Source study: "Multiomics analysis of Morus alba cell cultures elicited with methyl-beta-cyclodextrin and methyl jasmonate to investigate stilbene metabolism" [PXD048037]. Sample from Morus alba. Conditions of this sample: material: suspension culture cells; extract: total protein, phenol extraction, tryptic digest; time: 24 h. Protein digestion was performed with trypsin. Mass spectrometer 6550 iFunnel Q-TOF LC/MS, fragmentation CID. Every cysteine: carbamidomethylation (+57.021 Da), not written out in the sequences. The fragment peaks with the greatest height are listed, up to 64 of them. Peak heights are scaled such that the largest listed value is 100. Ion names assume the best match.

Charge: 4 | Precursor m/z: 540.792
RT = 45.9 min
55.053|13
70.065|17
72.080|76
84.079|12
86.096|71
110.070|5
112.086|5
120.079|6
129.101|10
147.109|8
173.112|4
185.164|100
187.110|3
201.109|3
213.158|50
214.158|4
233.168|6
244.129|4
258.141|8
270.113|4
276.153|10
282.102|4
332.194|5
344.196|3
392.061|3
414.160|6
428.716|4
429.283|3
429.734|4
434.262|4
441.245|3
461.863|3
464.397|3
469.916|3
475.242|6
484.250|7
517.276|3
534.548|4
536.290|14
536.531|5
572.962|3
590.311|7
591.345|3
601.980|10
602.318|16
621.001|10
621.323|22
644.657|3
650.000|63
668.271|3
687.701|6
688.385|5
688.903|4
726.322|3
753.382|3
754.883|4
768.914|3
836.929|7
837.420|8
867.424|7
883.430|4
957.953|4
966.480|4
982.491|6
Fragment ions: 276.153 -> y2 +EK, 590.311 -> y5 +KGE, 753.382 -> y6 +Y, 867.424 -> y7 +N, 966.480 -> y8 +V, 601.980 -> y16+++, 621.001 -> y17+++ +G, 650.000 -> y18+++ +S, 687.701 -> y19+++ +I, 213.158 -> b2 +VI, 982.491 -> b10, 129.101 -> y1-H2O, 258.141 -> y2-H2O, 475.242 -> y8-NH3++, 185.164 -> a2, 536.290 -> p-H2O++++, 536.531 -> p-NH3++++, 244.129 -> int DK, 344.196 -> int MIV, 70.065 -> immonium P, 72.080 -> immonium V, 86.096 -> immonium L/I, 602.318 -> y16+++ isotope
Best candidate: VISGPGDKPMIVVNYKGEEK
Confidence in the match: low
Competing matches: VIAGPGDKPM[Oxidation]IVVNYKGEEK - low
Another sequence also explains some of the peaks.
Neutral mass: 2159.139 Da